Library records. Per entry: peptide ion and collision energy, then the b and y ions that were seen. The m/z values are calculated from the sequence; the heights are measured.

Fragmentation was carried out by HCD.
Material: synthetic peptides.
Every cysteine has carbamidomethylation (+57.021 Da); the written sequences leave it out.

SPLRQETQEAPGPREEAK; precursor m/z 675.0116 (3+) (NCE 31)
147.113 (rel. 170) (y1+)
185.092 (rel. 42) (b2+)
218.150 (rel. 319) (y2+)
356.193 (rel. 64) (b6++)
406.717 (rel. 42) (b7++)
442.235 (rel. 404) (y8++)
454.277 (rel. 42) (b4+)
470.746 (rel. 149) (b8++)
477.754 (rel. 234) (y9++)
535.267 (rel. 340) (b9++)
570.786 (rel. 106) (b10++)
582.336 (rel. 21) (b5+)
656.828 (rel. 42) (y12++)
711.378 (rel. 149) (b6+)
729.389 (rel. 21) (y6+)
786.410 (rel. 106) (y7+)
812.426 (rel. 128) (b7+)
838.921 (rel. 64) (b15++)
883.463 (rel. 999) (y8+)
903.442 (rel. 510) (b16++)
919.971 (rel. 42) (y16++)
938.961 (rel. 170) (b17++)
940.485 (rel. 128) (b8+)
954.500 (rel. 128) (y9+)
1069.527 (rel. 255) (b9+)
1083.543 (rel. 85) (y10+)
1140.564 (rel. 191) (b10+)

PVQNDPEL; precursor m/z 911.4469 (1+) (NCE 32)
197.128 (rel. 200) (b2+)
325.187 (rel. 410) (b3+)
358.197 (rel. 509) (y3+)
439.230 (rel. 190) (b4+)
473.224 (rel. 100) (y4+)
554.257 (rel. 999) (b5+)
587.267 (rel. 40) (y5+)
715.326 (rel. 40) (y6+)
780.352 (rel. 80) (b7+)

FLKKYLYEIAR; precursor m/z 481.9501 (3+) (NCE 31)
175.119 (rel. 230) (y1+)
180.124 (rel. 10) (y3++)
246.156 (rel. 250) (y2+)
261.160 (rel. 140) (b2+)
326.177 (rel. 70) (y5++)
340.710 (rel. 40) (b5++)
359.240 (rel. 629) (y3+)
389.255 (rel. 20) (b3+)
397.252 (rel. 90) (b6++)
478.784 (rel. 30) (b7++)
488.283 (rel. 999) (y4+)
517.350 (rel. 40) (b4+)
528.298 (rel. 240) (y8++)
543.305 (rel. 40) (b8++)
592.345 (rel. 629) (y9++)
599.847 (rel. 20) (b9++)
635.366 (rel. 20) (b10++)
648.887 (rel. 200) (y10++)
651.346 (rel. 919) (y5+)
680.413 (rel. 100) (b5+)
764.430 (rel. 280) (y6+)
793.497 (rel. 80) (b6+)
927.493 (rel. 460) (y7+)
1055.588 (rel. 170) (y8+)
1085.603 (rel. 20) (b8+)

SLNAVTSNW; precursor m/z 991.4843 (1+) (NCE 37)
201.123 (rel. 490) (b2+)
205.097 (rel. 60) (y1+)
315.166 (rel. 999) (b3+)
319.140 (rel. 90) (y2+)
386.203 (rel. 749) (b4+)
485.272 (rel. 50) (b5+)
507.220 (rel. 20) (y4+)
586.320 (rel. 20) (b6+)

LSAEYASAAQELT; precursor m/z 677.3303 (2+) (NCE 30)
120.066 (rel. 859) (y1+)
201.123 (rel. 480) (b2+)
233.150 (rel. 999) (y2+)
272.160 (rel. 190) (b3+)
362.192 (rel. 190) (y3+)
401.203 (rel. 579) (b4+)
490.251 (rel. 140) (y4+)
564.266 (rel. 330) (b5+)
635.304 (rel. 579) (b6+)
719.357 (rel. 70) (y7+)
722.336 (rel. 290) (b7+)
793.373 (rel. 749) (b8+)
864.410 (rel. 490) (b9+)
992.468 (rel. 380) (b10+)
1121.511 (rel. 669) (b11+)

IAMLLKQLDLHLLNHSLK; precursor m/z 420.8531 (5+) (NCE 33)
147.113 (rel. 884) (y1+)
185.128 (rel. 426) (b2+)
260.197 (rel. 410) (y2+)
299.669 (rel. 49) (y5++)
316.169 (rel. 442) (b3+)
321.191 (rel. 164) (y8+++)
347.229 (rel. 622) (y3+)
356.211 (rel. 49) (y6++)
358.885 (rel. 98) (y9+++)
412.753 (rel. 197) (y7++)
429.253 (rel. 65) (b4+)
481.283 (rel. 590) (y8++)
484.288 (rel. 262) (y4+)
520.307 (rel. 197) (y13+++)
537.825 (rel. 360) (y9++)
558.002 (rel. 49) (y14+++)
595.338 (rel. 164) (y10++)
598.331 (rel. 852) (y5+)
639.377 (rel. 65) (y16+++)
651.880 (rel. 229) (y11++)
711.415 (rel. 999) (y6+)
715.909 (rel. 246) (y12++)
779.957 (rel. 311) (y13++)
824.499 (rel. 982) (y7+)
836.499 (rel. 65) (y14++)
961.558 (rel. 442) (y8+)
1074.642 (rel. 49) (y9+)
1189.669 (rel. 147) (y10+)

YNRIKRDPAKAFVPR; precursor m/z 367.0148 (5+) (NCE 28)
136.589 (rel. 60) (y2++)
175.119 (rel. 210) (y1+)
272.172 (rel. 999) (y2+)
277.836 (rel. 10) (b6+++)
316.179 (rel. 500) (b7+++)
371.240 (rel. 110) (y3+)
394.742 (rel. 10) (y7++)
414.907 (rel. 20) (b10+++)
438.586 (rel. 60) (b11+++)
443.269 (rel. 130) (y8++)
473.764 (rel. 90) (b7++)
487.609 (rel. 70) (b12+++)
518.309 (rel. 90) (y4+)
557.809 (rel. 30) (b9++)
589.346 (rel. 70) (y5+)
621.857 (rel. 50) (b10++)
657.375 (rel. 40) (b11++)
717.441 (rel. 20) (y6+)
788.478 (rel. 10) (y7+)

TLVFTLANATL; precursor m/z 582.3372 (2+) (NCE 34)
132.102 (rel. 330) (y1+)
215.139 (rel. 999) (b2+)
233.150 (rel. 480) (y2+)
314.207 (rel. 200) (b3+)
418.230 (rel. 20) (y4+)
461.276 (rel. 60) (b4+)
562.324 (rel. 50) (b5+)
675.408 (rel. 60) (b6+)
746.445 (rel. 70) (b7+)
860.488 (rel. 50) (b8+)
931.525 (rel. 70) (b9+)

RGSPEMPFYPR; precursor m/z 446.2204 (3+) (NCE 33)
175.119 (rel. 80) (y1+)
272.172 (rel. 100) (y2+)
301.162 (rel. 120) (b3+)
340.182 (rel. 210) (y5++)
398.215 (rel. 10) (b4+)
435.235 (rel. 210) (y3+)
527.257 (rel. 999) (b5+)
582.303 (rel. 350) (y4+)
658.298 (rel. 170) (b6+)
679.356 (rel. 629) (y5+)
810.397 (rel. 30) (y6+)

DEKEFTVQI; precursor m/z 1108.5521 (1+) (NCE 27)
260.160 (rel. 60) (y2+)
502.214 (rel. 250) (b4+)
607.345 (rel. 90) (y5+)
649.283 (rel. 390) (b5+)
750.330 (rel. 280) (b6+)
849.399 (rel. 999) (b7+)
864.483 (rel. 80) (y7+)
977.457 (rel. 519) (b8+)
993.525 (rel. 140) (y8+)

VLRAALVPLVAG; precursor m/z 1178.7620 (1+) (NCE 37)
213.160 (rel. 377) (b2+)
246.145 (rel. 113) (y3+)
369.261 (rel. 622) (b3+)
440.298 (rel. 132) (b4+)
456.282 (rel. 452) (y5+)
511.335 (rel. 415) (b5+)
624.419 (rel. 999) (b6+)
723.488 (rel. 698) (b7+)
933.624 (rel. 132) (b9+)
1032.693 (rel. 132) (b10+)
1079.693 (rel. 75) (y11+)
1103.730 (rel. 94) (b11+)

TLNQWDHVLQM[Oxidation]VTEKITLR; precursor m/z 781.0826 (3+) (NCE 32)
175.119 (rel. 363) (y1+)
215.139 (rel. 726) (b2+)
288.203 (rel. 91) (y2+)
329.182 (rel. 227) (b3+)
389.251 (rel. 318) (y3+)
430.764 (rel. 182) (y7++)
457.241 (rel. 182) (b4+)
480.298 (rel. 45) (y8++)
502.335 (rel. 363) (y4+)
553.816 (rel. 182) (y9++)
617.845 (rel. 91) (y10++)
618.312 (rel. 227) (b10++)
630.430 (rel. 454) (y5+)
643.320 (rel. 45) (b5+)
674.387 (rel. 227) (y11++)
691.830 (rel. 91) (b11++)
723.921 (rel. 91) (y12++)
759.472 (rel. 409) (y6+)
792.451 (rel. 409) (y13++)
849.964 (rel. 318) (y14++)
860.520 (rel. 999) (y7+)
895.406 (rel. 91) (b7+)
943.004 (rel. 454) (y15++)
959.588 (rel. 318) (y8+)
994.474 (rel. 363) (b8+)
1007.033 (rel. 182) (y16++)
1064.054 (rel. 454) (y17++)
1106.624 (rel. 182) (y9+)
1107.558 (rel. 272) (b9+)
1234.682 (rel. 136) (y10+)
1235.617 (rel. 136) (b10+)
1347.766 (rel. 91) (y11+)